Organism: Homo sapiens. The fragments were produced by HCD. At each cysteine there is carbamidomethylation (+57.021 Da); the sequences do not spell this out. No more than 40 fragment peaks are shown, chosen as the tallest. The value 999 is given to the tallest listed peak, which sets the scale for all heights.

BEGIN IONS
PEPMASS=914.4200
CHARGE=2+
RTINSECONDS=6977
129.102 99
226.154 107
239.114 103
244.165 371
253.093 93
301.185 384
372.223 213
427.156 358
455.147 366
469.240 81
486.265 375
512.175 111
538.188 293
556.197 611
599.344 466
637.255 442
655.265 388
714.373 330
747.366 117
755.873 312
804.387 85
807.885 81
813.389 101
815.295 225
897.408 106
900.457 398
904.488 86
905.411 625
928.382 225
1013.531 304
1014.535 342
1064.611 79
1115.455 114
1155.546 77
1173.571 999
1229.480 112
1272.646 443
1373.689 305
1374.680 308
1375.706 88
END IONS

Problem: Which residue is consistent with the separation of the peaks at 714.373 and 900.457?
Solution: Subtraction gives 186.084, which matches the residue mass of tryptophan (W) (186.079).

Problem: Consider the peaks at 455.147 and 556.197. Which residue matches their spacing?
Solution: The gap amounts to 101.050; the matching residue is threonine (T) at residue mass 101.048.

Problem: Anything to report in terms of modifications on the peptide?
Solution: Modifications to report: none.

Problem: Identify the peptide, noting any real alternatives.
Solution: SDDHTVCLWDINAGPK (high, 99%)

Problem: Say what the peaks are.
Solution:
129.102  y_1-H2O
226.154  y_2-H2O
239.114  HT internal
244.165  y_2
253.093  DH internal
301.185  y_3
372.223  y_4
427.156  a_4
455.147  b_4
469.240  y_5-NH3
486.265  y_5
538.188  b_5-H2O
556.197  b_5
599.344  y_6
637.255  b_6-H2O
655.265  b_6
714.373  y_7
747.366  y_13-NH3++
755.873  y_13++
804.387  y_14-H2O++
813.389  y_14++
815.295  b_7
900.457  y_8
905.411  precursor-H2O++
928.382  b_8
1013.531  y_9
1014.535  y_9 iso1
1155.546  y_10-H2O
1173.571  y_10
1229.480  b_10
1272.646  y_11
1373.689  y_12

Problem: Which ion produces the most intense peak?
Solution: m/z 1173.571 is due to y_10, that is, the last 10 residues (CLWDINAGPK), charge 1+.

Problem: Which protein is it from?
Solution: Histone-binding protein RBBP7 (RBBP7, Q16576), residues 196 to 211.

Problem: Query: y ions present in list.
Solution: y2, y3, y4, y5, y6, y7, y8, y9, y10, y11, y12, y13 and y14.

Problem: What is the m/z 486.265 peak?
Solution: Peak at m/z 486.265, assigned y_5: the last 5 residues (NAGPK), charge 1+.